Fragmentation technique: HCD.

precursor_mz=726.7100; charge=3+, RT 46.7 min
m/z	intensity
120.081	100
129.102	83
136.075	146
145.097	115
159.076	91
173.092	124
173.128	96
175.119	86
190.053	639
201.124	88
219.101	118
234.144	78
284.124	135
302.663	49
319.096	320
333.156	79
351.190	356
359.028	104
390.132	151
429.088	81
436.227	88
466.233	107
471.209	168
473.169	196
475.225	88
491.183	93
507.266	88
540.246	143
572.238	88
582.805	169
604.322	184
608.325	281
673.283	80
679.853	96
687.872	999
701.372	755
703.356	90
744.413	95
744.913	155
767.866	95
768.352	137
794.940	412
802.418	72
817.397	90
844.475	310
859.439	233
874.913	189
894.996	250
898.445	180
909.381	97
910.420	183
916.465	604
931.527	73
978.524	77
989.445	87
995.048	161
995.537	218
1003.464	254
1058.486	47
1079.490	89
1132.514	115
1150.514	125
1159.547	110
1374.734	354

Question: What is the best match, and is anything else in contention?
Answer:
1. [Acetyl]-M[Oxidation]EATVTIPIWQNKPHGAAR: 0.99

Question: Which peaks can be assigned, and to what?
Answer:
687.872 → y12(2+)
190.053 → b1
794.940 → y14(2+)
1374.734 → y12
319.096 → b2
844.475 → y15(2+)
608.325 → y6
894.996 → y16(2+)
473.169 → b4-18
582.805 → y10(2+)
744.913 → y13(2+) 13C
390.132 → b3
173.092 → int AT
145.097 → int AT-28
173.128 → int TV-28
744.413 → y13(2+)
491.183 → b4
572.238 → b5-18
201.124 → int TV
175.119 → y1
673.283 → b6-18
978.524 → y9